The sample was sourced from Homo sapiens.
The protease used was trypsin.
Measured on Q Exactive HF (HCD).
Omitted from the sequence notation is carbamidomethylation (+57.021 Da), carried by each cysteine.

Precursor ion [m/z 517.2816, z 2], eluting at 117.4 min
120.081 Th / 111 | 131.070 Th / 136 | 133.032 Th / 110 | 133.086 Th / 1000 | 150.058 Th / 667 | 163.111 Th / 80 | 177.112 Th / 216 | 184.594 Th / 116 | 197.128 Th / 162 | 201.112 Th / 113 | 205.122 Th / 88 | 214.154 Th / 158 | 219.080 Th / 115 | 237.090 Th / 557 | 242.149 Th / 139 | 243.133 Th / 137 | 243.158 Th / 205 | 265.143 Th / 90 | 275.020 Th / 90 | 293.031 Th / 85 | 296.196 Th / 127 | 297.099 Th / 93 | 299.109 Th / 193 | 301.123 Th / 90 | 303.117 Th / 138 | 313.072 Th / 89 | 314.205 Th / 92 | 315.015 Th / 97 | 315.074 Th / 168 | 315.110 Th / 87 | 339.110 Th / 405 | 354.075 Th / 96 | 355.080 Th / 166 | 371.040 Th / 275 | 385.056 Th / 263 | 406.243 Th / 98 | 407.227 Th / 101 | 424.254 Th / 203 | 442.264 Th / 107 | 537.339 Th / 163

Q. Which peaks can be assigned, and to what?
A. y1+ (150.058), y2+ (237.090), b2+ (242.149), b4+ (442.264), y2-H2O+ (219.080), b4-H2O+ (424.254), b5-H2O+ (537.339), a2+ (214.154), internal-IIS-H2O (296.196), internal-IIS (314.205)

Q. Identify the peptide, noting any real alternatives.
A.
- QIISILESM [very high]

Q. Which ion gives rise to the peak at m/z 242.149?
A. That's b2+ at m/z 242.149, in other words the first 2 residues (QI), charge 1+.

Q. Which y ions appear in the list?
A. y1 and y2.

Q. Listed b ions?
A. b2 and b4.